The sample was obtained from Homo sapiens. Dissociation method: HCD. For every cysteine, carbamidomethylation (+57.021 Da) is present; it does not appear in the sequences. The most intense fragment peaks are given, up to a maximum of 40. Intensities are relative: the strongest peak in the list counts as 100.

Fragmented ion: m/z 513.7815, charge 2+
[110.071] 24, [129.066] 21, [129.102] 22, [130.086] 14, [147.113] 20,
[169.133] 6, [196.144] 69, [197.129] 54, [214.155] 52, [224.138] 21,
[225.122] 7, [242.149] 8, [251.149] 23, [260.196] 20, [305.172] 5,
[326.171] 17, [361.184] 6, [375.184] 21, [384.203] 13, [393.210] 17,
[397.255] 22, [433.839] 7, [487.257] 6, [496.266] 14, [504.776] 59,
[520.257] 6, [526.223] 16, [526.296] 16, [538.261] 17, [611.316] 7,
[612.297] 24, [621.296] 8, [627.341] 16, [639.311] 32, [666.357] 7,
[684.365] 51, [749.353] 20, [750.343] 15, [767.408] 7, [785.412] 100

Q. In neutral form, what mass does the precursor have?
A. It is 1025.548 Da, since (m/z − 1.00728) × 2 gives that value.

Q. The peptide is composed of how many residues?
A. Its length is 9 residues.

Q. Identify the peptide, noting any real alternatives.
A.
#1 QITGTEHLK (prob. 99%)

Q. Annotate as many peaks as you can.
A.
H immonium: 110.071
y1-18: 129.102
y1-17: 130.086
y1: 147.113
a2: 214.155
b2-18: 224.138
b2-17: 225.122
b2: 242.149
int HL: 251.149
y2: 260.196
y5-18^2+: 305.172
b3-17: 326.171
b7-18^2+: 375.184
y7-18^2+: 384.203
y7^2+: 393.210
y3: 397.255
p-18^2+: 504.776
y4: 526.296
b6-18: 612.297
y5: 627.341
y6-18: 666.357
y6: 684.365
b7-18: 749.353
b7-17: 750.343
y7-18: 767.408
y7: 785.412

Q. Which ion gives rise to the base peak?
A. At m/z 785.412: y7, corresponding to the last 7 residues (TGTEHLK), charge 1+.

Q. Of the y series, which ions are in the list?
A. y1, y2, y3, y4, y5, y6 and y7.

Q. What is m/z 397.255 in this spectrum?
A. Ion: y3. m/z: 397.255. Corresponds to the last 3 residues (HLK), charge 1+.